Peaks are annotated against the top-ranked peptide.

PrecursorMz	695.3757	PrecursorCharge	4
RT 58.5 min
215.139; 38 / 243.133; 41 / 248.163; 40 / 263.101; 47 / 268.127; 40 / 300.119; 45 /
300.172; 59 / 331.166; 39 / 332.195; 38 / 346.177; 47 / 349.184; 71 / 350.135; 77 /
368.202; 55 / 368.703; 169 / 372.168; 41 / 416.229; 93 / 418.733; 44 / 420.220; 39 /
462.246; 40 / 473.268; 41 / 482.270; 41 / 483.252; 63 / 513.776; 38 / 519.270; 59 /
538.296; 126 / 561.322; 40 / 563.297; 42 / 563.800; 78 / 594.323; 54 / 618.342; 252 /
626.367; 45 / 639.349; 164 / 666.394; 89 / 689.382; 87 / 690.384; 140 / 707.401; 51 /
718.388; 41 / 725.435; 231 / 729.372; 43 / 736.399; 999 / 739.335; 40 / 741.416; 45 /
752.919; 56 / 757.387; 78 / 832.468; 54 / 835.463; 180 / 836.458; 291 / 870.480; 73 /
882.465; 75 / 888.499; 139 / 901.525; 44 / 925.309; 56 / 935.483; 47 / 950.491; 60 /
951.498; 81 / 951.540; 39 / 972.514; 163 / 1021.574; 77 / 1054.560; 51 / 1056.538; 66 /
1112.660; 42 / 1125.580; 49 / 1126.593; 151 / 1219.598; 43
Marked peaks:
538.296  y4
639.349  y5
736.399  y6
368.703  y6^2+
835.463  y7
950.491  y8
718.388  y19^3+
416.229  b3
626.367  b5
725.435  b6
888.499  b7
741.416  b13^2+
561.322  b15^3+
972.514  b17^2+
870.480  b7-H2O
832.468  b15-H2O^2+
263.101  internal FD
350.135  internal SFD
594.323  internal PKPDGV
Best candidate: KWTPIVYPKPDGVLSFDVPTSLYR (confidence 90%)
Modifications: none; Molecular formula: C133H200N30O35; Calculated monoisotopic mass: 2777.4792 Da; Precursor mass error: -2.0 ppm; Cleavages seen: 11 of 23; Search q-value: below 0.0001; Neutral mass: 2777.474 Da; Order not shown by the fragments: K1-T3, P4-I5, P8-V13, L14-S15, S21-R24

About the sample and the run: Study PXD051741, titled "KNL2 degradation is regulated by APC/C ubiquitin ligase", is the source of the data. The sample was obtained from Arabidopsis thaliana. The sample: extract: IgG bead affinity purification, in-gel tryptic digest. The proteins underwent trypsin digestion. The peptides were measured on maXis.